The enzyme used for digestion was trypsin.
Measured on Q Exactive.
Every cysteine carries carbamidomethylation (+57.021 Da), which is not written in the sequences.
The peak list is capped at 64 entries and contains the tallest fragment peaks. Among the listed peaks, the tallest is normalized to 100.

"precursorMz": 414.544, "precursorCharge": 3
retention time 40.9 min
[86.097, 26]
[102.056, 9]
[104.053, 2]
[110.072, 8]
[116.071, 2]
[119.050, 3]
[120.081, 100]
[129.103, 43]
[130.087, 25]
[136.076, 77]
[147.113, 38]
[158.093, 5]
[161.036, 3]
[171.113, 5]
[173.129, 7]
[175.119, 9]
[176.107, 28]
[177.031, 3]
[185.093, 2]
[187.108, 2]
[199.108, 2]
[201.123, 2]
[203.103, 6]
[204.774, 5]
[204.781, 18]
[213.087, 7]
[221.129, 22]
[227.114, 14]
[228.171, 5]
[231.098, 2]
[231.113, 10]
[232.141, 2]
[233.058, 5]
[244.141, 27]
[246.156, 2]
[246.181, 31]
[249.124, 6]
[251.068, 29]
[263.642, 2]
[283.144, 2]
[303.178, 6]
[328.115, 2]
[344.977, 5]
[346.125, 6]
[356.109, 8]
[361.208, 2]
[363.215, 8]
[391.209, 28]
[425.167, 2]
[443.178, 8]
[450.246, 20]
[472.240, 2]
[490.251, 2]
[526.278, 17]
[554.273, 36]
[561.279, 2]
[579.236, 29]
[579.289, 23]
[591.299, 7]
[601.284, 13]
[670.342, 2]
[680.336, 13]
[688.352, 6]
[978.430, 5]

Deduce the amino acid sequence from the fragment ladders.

In neutral form, the 3+ precursor at m/z 414.544 has a mass of 1240.610 Da.

In the y series, reading runs from the C-terminus and begins at water plus a proton (19.018):
y1 147.113: +128.095 = K
y2 246.181: +99.068 = V
y3 361.208: +115.027 = D
y4 490.251: +129.043 = E
y5 591.299: +101.048 = T
y6 688.352: +97.053 = P
What remains between the final y ion and the whole peptide (MH+)? 553.27 = residues not identified by this step

b ladder, read from the N-terminal end, beginning with a proton (1.007):
b2 244.141: +243.134 = perhaps D + K, or R + S (order unknown)
b3 391.209: +147.068 = F
b4 554.273: +163.064 = Y

Result: (243.134 Da)FYPTEDVK, incomplete where a mass is shown.

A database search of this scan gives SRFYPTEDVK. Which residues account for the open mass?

SR weighs 243.133, for the gap of 243.134.
Peptide mass: 1240.609 Da (calculated).

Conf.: 0.99
Annotation: 102.056 = imm. E | 120.081 = imm. F | 129.103 = y1-H2O | 130.087 = y1-NH3 | 136.076 = imm. Y | 147.113 = y1 | 171.113 = internal-PT-CO | 199.108 = internal-PT | 203.103 = internal-TE-CO | 213.087 = internal-TE-H2O | 227.114 = b2-NH3 | 228.171 = y2-H2O | 231.098 = internal-TE | 244.141 = b2 | 246.181 = y2 | 328.115 = internal-TED-H2O | 346.125 = internal-TED | 361.208 = y3 | 363.215 = a3 | 391.209 = b3 | 443.178 = internal-PTED | 472.240 = y4-H2O | 490.251 = y4 | 526.278 = a4 | 554.273 = b4 | 591.299 = y5 | 670.342 = y6-H2O | 688.352 = y6 | 978.430 = b8-H2O